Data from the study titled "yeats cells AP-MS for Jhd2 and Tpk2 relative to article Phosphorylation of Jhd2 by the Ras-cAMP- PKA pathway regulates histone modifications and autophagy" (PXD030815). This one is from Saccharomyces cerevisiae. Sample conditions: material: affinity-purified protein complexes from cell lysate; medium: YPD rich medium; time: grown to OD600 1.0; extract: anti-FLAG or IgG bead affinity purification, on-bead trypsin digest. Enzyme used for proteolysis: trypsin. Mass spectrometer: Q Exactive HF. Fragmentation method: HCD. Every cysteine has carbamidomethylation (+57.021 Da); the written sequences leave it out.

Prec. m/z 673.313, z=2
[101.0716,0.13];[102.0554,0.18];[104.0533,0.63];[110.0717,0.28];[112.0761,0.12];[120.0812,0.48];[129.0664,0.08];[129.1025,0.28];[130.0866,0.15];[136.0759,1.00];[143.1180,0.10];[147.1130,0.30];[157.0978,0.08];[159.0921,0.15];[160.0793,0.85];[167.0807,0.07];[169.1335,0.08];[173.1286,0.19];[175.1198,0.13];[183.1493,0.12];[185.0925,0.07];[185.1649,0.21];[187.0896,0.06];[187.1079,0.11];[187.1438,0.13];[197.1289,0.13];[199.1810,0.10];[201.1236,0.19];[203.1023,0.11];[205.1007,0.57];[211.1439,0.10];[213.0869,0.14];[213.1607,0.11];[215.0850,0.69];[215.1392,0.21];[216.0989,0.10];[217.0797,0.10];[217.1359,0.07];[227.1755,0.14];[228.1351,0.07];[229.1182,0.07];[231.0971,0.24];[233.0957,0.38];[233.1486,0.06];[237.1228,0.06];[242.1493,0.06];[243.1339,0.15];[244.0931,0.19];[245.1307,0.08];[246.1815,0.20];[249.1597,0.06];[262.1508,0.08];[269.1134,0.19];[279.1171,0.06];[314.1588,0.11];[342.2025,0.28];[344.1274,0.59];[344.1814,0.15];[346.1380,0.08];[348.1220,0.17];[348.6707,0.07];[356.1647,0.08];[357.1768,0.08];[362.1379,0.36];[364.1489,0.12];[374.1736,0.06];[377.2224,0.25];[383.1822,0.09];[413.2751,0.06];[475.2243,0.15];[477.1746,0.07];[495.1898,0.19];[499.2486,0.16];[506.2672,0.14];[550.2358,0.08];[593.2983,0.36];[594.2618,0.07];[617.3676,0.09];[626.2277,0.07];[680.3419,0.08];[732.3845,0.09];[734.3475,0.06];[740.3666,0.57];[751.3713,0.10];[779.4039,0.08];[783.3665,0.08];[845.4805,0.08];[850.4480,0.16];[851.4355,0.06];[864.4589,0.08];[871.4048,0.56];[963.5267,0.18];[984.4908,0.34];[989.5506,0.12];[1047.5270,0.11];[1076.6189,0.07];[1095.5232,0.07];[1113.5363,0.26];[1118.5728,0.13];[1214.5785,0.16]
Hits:
#1 MTELMFSEMVK [0.99]
Mods: none | Molecular formula: C58H96N12O18S3 | Theoretical neutral mass: 1344.6128 Da | Bonds covered: 10 of 10 | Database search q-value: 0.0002 | From protein: Lysine--tRNA ligase, cytoplasmic (KRS1, P15180) | Location: 356-366 | Observed mass: 1344.611 Da | Specificity: one end was not made by the enzyme | Order not fixed by the main ion series: none
Ions assigned: imm. E at 102.0554; imm. M at 104.0533; imm. F at 120.0812; y1-H2O at 129.1025; y1-NH3 at 130.0866; y1 at 147.1130; a2 at 205.1007; b2-H2O at 215.0850; b2 at 233.0957; y2 at 246.1815; b3-H2O at 344.1274; TEL internal at 344.1814; FSE-H2O internal at 346.1380; SEM internal at 348.1220; ELM-H2O internal at 356.1647; b3 at 362.1379; FSE internal at 364.1489; ELM internal at 374.1736; y3 at 377.2224; b4 at 475.2243; MFSE internal at 495.1898; y4 at 506.2672; y5 at 593.2983; y6 at 740.3666; y7 at 871.4048; y8 at 984.4908; y9-H2O at 1095.5232; y9 at 1113.5363; y10 at 1214.5785